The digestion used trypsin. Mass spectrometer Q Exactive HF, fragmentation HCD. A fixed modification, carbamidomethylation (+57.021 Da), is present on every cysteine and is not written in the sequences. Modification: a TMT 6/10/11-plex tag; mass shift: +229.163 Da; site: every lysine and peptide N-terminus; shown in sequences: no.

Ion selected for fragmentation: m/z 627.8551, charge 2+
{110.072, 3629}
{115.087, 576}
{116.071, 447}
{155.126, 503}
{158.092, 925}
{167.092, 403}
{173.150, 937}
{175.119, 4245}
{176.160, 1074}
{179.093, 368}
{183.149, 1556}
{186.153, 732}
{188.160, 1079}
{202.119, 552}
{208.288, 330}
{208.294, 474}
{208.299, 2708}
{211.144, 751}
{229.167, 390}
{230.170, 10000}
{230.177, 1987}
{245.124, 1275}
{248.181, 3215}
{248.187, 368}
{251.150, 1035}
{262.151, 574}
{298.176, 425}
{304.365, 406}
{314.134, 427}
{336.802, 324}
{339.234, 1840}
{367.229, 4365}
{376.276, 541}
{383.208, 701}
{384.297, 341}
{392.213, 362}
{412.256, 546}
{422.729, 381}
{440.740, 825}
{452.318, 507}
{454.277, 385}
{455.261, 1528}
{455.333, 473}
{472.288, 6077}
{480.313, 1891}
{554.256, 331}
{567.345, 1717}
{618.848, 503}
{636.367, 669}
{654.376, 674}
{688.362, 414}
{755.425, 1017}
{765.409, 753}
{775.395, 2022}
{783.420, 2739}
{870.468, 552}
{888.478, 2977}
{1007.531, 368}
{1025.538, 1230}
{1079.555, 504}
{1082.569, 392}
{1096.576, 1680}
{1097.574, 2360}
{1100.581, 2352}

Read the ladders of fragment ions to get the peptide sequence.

Precursor neutral mass is 1253.696 Da (m/z 627.8551, charge state 2+).

y ladder, starting at 19.018 for water plus a proton, read from the C-terminus:
y1 175.119: +156.101 = R
y2 262.151: +87.032 = S
y4 472.288: +210.137 = possibly L/I + P (order not shown)
y6 688.362: +216.074 = possibly D + T, or E + S (order not shown)
y7 775.395: +87.033 = S
y8 888.478: +113.083 = L/I
Gap between the last y ion and the whole peptide (MH+): 366.22 = H with the terminal +229.16

We read the b series from the N-terminus, starting from a proton (1.007):
b1 367.229: +366.222 = H with the terminal +229.16
b2 480.313: +113.084 = L/I
b3 567.345: +87.032 = S
b4 654.376: +87.031 = S
b5 783.420: +129.044 = E

These singly charged ions give only part of the sequence: HLSSE<210.137>SR. Leu and Ile weigh the same, so both are written L.

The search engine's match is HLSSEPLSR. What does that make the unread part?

210.137 = PL (calculated 210.137)
Whole peptide: calculated 1253.693 Da, measured 1253.696.

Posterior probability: 99%
Marked peaks:
imm(H)	110.072
y1-NH3	158.092
y1	175.119
internal PL-CO	183.149
internal PL	211.144
cleaved tag	230.170
y2-NH3	245.124
y2	262.151
internal PLS	298.176
internal SEP	314.134
a1	339.234
b1	367.229
b5-H2O++	383.208
b5++	392.213
b6++	440.740
a2	452.318
y4-H2O	454.277
y4-NH3	455.261
y4	472.288
b2	480.313
b3	567.345
precursor-H2O++	618.848
b4-H2O	636.367
b4	654.376
y6	688.362
a5	755.425
b5-H2O	765.409
y7	775.395
b5	783.420
y8-H2O	870.468
y8	888.478